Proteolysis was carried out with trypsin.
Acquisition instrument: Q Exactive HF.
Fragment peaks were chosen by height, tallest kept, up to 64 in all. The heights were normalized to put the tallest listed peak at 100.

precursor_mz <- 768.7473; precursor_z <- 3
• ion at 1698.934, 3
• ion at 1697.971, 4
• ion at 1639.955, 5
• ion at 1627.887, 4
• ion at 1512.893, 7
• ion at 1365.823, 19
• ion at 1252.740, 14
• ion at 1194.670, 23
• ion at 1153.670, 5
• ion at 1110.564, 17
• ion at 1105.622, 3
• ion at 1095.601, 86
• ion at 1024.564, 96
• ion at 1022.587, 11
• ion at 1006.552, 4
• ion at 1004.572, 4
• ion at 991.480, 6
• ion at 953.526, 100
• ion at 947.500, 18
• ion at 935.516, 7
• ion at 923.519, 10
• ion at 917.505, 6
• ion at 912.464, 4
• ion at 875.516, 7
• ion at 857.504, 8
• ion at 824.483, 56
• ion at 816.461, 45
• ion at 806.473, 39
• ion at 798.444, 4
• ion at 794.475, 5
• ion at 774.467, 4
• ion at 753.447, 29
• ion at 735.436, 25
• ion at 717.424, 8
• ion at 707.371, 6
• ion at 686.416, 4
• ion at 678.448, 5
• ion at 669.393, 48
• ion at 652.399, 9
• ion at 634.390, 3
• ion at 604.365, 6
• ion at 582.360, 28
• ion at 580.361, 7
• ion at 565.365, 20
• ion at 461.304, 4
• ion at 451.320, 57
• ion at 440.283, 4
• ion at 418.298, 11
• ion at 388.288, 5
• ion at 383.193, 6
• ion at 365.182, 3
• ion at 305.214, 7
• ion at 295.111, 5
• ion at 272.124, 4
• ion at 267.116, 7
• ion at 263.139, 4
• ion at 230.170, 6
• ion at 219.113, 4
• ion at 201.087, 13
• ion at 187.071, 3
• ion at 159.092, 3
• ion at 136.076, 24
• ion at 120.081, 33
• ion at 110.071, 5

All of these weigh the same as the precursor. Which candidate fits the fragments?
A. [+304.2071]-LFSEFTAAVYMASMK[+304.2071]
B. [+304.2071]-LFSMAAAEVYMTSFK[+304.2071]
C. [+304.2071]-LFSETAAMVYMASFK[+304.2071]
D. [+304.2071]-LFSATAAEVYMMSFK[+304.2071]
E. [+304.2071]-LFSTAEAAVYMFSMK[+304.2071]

[+304.2071]-LFSTAEAAVYMFSMK[+304.2071], labeled E.

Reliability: almost certain, 99%
Fragment matches:
ion	m/z
y1+	451.32
y2+	582.36
y3+	669.39
y4+	816.46
y5+	947.50
y6+	1110.56
b1+	418.30
b2+	565.37
b3+	652.40
b4+	753.45
b5+	824.48
b6+	953.53
b7+	1024.56
b8+	1095.60
b9+	1194.67
y4-H2O+	798.44
b3-H2O+	634.39
b4-H2O+	735.44
b5-H2O+	806.47
b6-H2O+	935.52
b7-H2O+	1006.55
internal-AE	201.09
internal-VY	263.14
internal-YM-CO	267.12
internal-AEA	272.12
internal-YM	295.11
imm. F	120.08
imm. Y	136.08
whole tag	305.21